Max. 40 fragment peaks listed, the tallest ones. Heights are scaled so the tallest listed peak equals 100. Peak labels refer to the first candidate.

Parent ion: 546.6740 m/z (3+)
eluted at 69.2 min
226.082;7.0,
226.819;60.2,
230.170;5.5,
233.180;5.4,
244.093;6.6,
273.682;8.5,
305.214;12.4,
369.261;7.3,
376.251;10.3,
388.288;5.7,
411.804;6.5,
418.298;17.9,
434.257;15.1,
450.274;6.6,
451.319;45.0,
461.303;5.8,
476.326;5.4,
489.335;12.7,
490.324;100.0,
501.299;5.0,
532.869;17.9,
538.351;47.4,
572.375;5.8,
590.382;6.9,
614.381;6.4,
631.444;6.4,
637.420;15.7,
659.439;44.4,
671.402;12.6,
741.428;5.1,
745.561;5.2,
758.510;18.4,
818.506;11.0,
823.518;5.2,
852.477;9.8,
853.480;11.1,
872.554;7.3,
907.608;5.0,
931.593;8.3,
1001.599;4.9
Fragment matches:
305.214 → cleaved tag
418.298 → b1
451.319 → y1
538.351 → y2
631.444 → a3
637.420 → y3
659.439 → b3
758.510 → b4
872.554 → b5
1001.599 → b6
Likeliest peptide: (+304.21)-IQLVNEVSK(+304.21)
Match probability: 99%
Modified residues: a TMTpro tag on the N-terminus and a TMTpro tag on K9
Monoisotopic mass: 1637.0009 Da
Bond coverage: 7 of 8
Measured neutral mass: 1637.000 Da
Order not fixed by the main ion series: Q2-L3

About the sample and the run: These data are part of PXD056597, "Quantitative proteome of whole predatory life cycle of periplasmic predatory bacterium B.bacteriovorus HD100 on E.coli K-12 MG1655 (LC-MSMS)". Sample: Bdellovibrio bacteriovorus HD100. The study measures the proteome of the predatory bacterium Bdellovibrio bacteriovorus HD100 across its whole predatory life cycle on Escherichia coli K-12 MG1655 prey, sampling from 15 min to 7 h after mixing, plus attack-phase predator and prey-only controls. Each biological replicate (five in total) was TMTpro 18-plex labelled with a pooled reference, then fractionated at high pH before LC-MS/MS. Sample details: strain: HD100 and K-12 MG1655; material: cell pellet; genotype: wild type; medium: Ca/HEPES buffer. Proteolysis: trypsin. MS/MS acquired on Orbitrap Fusion Lumos.